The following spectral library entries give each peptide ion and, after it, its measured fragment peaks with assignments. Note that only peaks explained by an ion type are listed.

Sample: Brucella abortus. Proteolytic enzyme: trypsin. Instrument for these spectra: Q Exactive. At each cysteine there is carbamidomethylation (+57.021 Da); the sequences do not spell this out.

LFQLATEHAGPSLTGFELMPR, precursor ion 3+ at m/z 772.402
120.081 93 imm F
129.067 5 int(AG)
175.119 6 y1
209.104 8 int(HA)
233.165 100 a2
255.145 16 y2-17
261.161 35 b2
267.110 6 int(EH)
272.172 38 y2
276.135 25 int(FQ)
334.142 7 int(GFE)
368.158 8 int(TEH)
371.207 7 b3-18
389.217 50 b3
399.223 6 int(PSLT)
403.213 18 y3
439.194 7 int(ATEH)
516.295 41 y4
645.339 41 y5
756.885 29 y14^2
792.403 20 y6
849.433 76 y7
871.921 8 y16^2
898.442 7 y17-18^2
907.446 32 y17^2
950.482 58 y8
954.991 7 y18-18^2
964.003 36 y18^2
1019.005 10 y19-18^2
1019.523 37 y19-17^2
1028.011 26 y19^2
1063.557 19 y9
1068.539 9 b10
1148.588 7 b11-17
1150.596 16 y10
1234.598 6 b12-18
1247.649 55 y11
1304.671 99 y12
1375.708 54 y13
1512.776 6 y14
Confidence in the match: 0.99

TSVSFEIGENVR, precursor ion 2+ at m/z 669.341
120.081 9 imm F
159.114 7 int(SV-28)
161.093 13 a2
171.077 9 b2-18
175.119 12 y1
187.108 7 int(SV)
189.088 20 b2
207.113 7 int(SF-28)
215.139 2 int(EI-28)
225.125 2 int(EI-18)
235.108 7 int(SF)
243.135 2 int(EI)
249.123 2 int(FE-28)
270.146 21 b3-18
274.142 2 int(SVS)
277.119 2 int(FE)
288.156 2 b3
357.177 8 b4-18
364.151 5 int(SFE)
371.201 2 y3-17
375.189 6 b4
388.231 7 y3
463.218 2 int(VSFE)
517.272 8 y4
574.297 53 y5
687.382 43 y6
798.411 2 y7-18
816.422 52 y7
963.491 44 y8
1032.513 3 y9-18
1050.525 100 y9
1149.591 18 y10
Confidence in the match: 0.99